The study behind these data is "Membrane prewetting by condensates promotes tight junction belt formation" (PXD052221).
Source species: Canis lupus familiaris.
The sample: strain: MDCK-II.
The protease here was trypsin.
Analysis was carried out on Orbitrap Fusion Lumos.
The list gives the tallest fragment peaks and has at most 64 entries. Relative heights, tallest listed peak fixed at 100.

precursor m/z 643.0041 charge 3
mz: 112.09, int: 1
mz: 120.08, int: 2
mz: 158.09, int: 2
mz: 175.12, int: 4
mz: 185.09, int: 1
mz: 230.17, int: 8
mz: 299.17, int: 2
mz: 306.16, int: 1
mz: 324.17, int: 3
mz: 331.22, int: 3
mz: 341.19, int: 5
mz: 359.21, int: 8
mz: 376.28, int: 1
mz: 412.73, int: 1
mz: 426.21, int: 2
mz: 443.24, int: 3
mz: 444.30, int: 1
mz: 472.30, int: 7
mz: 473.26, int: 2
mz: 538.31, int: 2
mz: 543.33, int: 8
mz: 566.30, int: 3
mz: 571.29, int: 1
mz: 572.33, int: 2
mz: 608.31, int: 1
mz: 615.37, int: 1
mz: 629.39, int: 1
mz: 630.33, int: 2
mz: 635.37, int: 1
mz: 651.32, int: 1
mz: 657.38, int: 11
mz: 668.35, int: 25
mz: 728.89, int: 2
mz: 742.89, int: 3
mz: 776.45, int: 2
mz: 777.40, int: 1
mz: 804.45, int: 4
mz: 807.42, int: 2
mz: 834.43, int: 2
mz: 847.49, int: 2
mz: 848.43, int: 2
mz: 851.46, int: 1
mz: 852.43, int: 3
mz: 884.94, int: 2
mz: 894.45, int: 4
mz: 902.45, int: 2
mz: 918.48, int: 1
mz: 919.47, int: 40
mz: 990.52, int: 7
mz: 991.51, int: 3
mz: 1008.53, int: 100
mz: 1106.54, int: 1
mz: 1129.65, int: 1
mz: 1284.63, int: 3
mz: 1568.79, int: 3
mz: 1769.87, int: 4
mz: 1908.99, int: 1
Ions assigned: 112.09 (immonium R-NH3); 120.08 (immonium F); 158.09 (y1-NH3); 175.12 (y1); 185.09 (int(PS)); 230.17 (whole tag); 299.17 (int(LAN)); 331.22 (a1); 341.19 (int(PSR)); 359.21 (b1); 412.73 (y8^2); 426.21 (y4-NH3); 443.24 (y4); 444.30 (a2); 472.30 (b2); 543.33 (b3); 566.30 (int(PSRPGA)); 571.29 (y6); 629.39 (a4); 630.33 (b9^2); 651.32 (y7-NH3); 657.38 (b4); 668.35 (y7); 742.89 (b12^2); 776.45 (a5); 804.45 (b5); 807.42 (y8-NH3); 848.43 (b14^2); 894.45 (y9-NH3); 902.45 (b6-NH3); 919.47 (b6); 990.52 (y10-H2O); 991.51 (y10-NH3); 1008.53 (y10); 1106.54 (y11-NH3); 1568.79 (y15)
Best match: (+229.16)-ELANFDPSRPGAPNGR 99%
Modifications: a TMT 6/10/11-plex tag on the N-terminus | Molecular formula: C80[13C]4H132N25[15N]O26 | Calculated monoisotopic mass: 1925.9911 Da | Error: -0.3 ppm | Matched intensity: 88% | Source protein: Lipolysis stimulated lipoprotein receptor (LSR, A0A8C0M5W4) | Location: 408-423 | Taxon: Canis lupus